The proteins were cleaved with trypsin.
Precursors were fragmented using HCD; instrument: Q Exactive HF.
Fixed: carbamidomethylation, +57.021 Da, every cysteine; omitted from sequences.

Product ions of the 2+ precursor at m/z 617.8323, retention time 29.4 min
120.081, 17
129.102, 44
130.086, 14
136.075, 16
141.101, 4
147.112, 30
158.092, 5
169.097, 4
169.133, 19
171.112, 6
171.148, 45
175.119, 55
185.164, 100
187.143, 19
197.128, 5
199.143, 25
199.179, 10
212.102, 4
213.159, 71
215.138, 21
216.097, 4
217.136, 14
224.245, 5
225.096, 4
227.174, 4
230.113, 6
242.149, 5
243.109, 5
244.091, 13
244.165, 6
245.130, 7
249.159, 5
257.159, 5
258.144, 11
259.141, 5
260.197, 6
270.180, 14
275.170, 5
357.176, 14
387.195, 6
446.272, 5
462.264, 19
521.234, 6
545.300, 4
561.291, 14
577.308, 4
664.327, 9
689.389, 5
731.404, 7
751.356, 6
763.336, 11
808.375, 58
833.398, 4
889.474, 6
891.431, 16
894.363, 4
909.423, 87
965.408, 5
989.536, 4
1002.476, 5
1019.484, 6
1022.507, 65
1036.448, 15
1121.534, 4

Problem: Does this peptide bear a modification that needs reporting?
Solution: The answer is no.

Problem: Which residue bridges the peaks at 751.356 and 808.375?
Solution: For a gap of 57.019, the match is glycine (G), with residue mass 57.021.

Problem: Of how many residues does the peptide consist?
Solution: Length: 12 residues.

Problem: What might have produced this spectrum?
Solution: {"VIITGSSDSTVR": "very high"}

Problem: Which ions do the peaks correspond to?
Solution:
158.092  y1-NH3
175.119  y1
185.164  a2
187.143  internal IT-CO
197.128  internal IT-H2O
199.179  internal II-CO
213.159  b2
215.138  internal IT
227.174  internal II
257.159  y2-NH3
462.264  y4
664.327  y6
751.356  y7
808.375  y8
909.423  y9
1022.507  y10

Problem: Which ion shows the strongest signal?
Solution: At m/z 185.164 the ion is a2, which denotes the first 2 residues (VI), charge 1+, minus CO.

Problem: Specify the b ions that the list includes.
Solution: b2.

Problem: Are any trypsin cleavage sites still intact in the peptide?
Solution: The peptide contains none.

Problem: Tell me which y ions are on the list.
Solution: y1, y4, y6, y7, y8, y9 and y10.